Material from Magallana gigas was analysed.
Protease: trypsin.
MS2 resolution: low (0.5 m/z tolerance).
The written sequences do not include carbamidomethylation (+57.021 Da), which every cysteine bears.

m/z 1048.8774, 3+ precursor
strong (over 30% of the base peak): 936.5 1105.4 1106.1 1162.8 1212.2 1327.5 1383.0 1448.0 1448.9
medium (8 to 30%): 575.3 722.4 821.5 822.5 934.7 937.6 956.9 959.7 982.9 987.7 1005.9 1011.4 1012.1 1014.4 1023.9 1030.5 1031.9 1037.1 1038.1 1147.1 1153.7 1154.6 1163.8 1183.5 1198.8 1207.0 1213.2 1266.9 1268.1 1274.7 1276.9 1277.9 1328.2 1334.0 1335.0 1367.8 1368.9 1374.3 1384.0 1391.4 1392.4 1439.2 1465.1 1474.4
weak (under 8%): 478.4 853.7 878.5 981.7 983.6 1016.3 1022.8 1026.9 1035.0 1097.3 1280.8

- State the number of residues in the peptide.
  29 amino acid residues.

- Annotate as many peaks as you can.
  478.4 y4, 575.3 b5-H2O or y5-H2O, 722.4 b6, 821.5 b7, 878.5 y16^2, 936.5 b8, 937.6 b8 isotope, 981.7 y8, 987.7 b19-H2O^2, 1011.4 y28^3, 1105.4 y21^2, 1153.7 y10, 1154.6 y10 isotope, 1162.8 y22^2, 1212.2 y23^2, 1276.9 y24^2 or b24^2, 1327.5 y25^2, 1367.8 y12, 1368.9 y12 isotope, 1448.0 y27^2

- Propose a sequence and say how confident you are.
  LHLQTEVDPSLVGGMTVTIGDKFIDMSLK, 99%